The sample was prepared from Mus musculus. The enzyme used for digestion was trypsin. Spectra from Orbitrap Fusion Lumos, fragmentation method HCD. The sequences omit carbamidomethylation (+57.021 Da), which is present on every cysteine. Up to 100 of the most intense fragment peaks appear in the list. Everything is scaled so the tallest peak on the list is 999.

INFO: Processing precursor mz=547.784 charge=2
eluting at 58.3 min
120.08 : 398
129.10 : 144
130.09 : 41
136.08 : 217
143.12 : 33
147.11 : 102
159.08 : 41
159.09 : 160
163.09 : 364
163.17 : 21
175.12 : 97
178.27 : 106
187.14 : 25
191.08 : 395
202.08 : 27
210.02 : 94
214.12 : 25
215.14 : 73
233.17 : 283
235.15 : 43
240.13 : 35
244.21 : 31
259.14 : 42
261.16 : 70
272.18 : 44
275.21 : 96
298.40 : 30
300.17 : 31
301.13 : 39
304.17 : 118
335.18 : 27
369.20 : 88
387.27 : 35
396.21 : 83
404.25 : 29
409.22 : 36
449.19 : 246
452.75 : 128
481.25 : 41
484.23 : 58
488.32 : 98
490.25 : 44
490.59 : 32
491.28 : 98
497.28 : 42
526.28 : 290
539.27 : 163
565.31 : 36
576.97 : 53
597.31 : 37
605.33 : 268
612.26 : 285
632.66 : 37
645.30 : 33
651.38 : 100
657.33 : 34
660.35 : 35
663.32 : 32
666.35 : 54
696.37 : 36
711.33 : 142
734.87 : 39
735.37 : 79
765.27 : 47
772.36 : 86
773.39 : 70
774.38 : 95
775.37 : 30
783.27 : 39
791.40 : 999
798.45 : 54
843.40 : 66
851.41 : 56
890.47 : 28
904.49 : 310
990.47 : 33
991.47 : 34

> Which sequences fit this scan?
  (carb)-FIWNSEKK (85%)
  something unlisted (15%)

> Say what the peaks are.
147.11 [y1], 275.21 [y2], 404.25 [y3], 491.28 [y4], 605.33 [y5], 791.40 [y6], 396.21 [y6(2+)], 904.49 [y7], 452.75 [y7(2+)], 191.08 [b1], 304.17 [b2], 129.10 [y1-H2O], 130.09 [y1-NH3], 773.39 [y6-H2O], 774.38 [y6-NH3], 163.09 [a1], 539.27 [precursor-NH3(2+)], 202.08 [int NS], 272.18 [int IW-CO], 300.17 [int IW], 301.13 [int WN], 120.08 [immonium F], 159.09 [immonium W]